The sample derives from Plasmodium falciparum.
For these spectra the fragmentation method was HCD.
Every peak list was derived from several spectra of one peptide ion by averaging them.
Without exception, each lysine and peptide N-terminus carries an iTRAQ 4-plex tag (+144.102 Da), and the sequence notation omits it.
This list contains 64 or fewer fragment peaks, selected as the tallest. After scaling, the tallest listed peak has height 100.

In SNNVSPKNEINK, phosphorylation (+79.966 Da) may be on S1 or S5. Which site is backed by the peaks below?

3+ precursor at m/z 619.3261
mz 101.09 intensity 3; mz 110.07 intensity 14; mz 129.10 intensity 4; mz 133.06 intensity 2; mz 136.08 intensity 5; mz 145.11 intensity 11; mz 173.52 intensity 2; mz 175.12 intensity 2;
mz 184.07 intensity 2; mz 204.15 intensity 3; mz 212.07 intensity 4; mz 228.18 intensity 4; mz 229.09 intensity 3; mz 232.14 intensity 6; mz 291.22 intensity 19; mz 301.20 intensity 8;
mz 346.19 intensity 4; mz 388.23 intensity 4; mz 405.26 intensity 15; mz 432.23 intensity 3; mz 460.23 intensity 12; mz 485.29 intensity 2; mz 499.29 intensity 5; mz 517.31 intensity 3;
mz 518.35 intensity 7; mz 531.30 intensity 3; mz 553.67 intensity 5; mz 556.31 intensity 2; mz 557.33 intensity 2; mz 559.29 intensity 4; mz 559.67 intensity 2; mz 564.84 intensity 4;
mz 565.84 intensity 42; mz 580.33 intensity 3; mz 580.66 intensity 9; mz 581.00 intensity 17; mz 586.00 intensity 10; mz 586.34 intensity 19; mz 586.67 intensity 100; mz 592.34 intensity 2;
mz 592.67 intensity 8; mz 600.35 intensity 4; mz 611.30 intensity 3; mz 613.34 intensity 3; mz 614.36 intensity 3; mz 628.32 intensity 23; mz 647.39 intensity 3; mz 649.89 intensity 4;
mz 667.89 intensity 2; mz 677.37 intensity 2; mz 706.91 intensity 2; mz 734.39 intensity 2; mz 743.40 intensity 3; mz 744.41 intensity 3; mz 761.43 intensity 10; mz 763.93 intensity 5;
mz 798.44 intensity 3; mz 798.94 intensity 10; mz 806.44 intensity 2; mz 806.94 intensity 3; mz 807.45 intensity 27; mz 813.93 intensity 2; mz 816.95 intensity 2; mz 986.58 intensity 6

Fits S5, not S1: b_1 at 232.14, b_3 at 460.23 and b_4 at 559.29. The modification is assigned to S5: SNNVS[+79.9663]PKNEINK.

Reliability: firm, 99%
Marked peaks:
291.22	y_1 +K
405.26	y_2 +N
518.35	y_3 +I
647.39	y_4 +E
761.43	y_5 +N
517.31	y_6(2+) +K
565.84	y_7(2+) +P
232.14	b_1 +S
346.19	b_2 +N
460.23	b_3 +N
559.29	b_4 +V
388.23	y_2-NH3
744.41	y_5-NH3
557.33	y_7-NH3(2+)
600.35	y_8-H3PO4(2+)
649.89	y_9-H3PO4(2+)
706.91	y_10-H3PO4(2+)
763.93	y_11-H3PO4(2+)
628.32	b_5-H3PO4
499.29	b_7-H3PO4(2+)
556.31	b_8-H3PO4(2+)
677.37	b_10-H3PO4(2+)
734.39	b_11-H3PO4(2+)
204.15	a_1
432.23	a_3
531.30	a_4
586.67	p-H3PO4(3+)
229.09	int(NN)
613.34	int(PKNE)
145.11	tag ion